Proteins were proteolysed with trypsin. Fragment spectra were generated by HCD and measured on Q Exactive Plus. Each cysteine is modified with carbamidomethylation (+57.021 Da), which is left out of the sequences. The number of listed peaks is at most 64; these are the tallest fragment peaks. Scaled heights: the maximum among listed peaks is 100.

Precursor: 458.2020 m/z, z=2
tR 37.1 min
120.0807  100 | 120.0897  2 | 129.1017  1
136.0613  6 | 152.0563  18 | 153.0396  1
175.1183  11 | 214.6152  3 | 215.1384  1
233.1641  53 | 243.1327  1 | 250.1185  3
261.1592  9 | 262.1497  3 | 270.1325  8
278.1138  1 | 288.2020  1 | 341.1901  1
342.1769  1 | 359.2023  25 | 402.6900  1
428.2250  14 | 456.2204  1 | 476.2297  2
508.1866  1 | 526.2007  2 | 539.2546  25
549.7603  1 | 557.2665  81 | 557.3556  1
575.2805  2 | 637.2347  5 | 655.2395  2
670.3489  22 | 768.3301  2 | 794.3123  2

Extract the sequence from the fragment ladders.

Neutral mass 914.389 Da (precursor m/z 458.2020, 2+).

Start at 19.018 (water plus a proton) and follow the y series from the C-terminus:
y1 175.1183: +156.1005 = R
y2 262.1497: +87.0314 = S
y3 359.2023: +97.0526 = P
y4 526.2007: +166.9984 = S(+79.97)
y5 655.2395: +129.0388 = E
y6 768.3301: +113.0906 = L/I
Delta (MH+ - last y): 147.07 = F

FLES[+79.9663]PSR is the matched peptide, and its calculated mass is 914.390 Da. The mass differences alone cannot distinguish L from I.

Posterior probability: 0.99
Annotation:
m/z 175.1183: y1
m/z 262.1497: y2
m/z 359.2023: y3
m/z 526.2007: y4
m/z 655.2395: y5
m/z 768.3301: y6
m/z 261.1592: b2
m/z 341.1901: y3-H2O
m/z 342.1769: y3-NH3
m/z 428.2250: y4-H3PO4
m/z 508.1866: y4-H2O
m/z 214.6152: y4-H3PO4^2
m/z 557.2665: y5-H3PO4
m/z 637.2347: y5-H2O
m/z 670.3489: y6-H3PO4
m/z 233.1641: a2
m/z 215.1384: internal LE-CO
m/z 243.1327: internal LE
m/z 120.0807: imm. F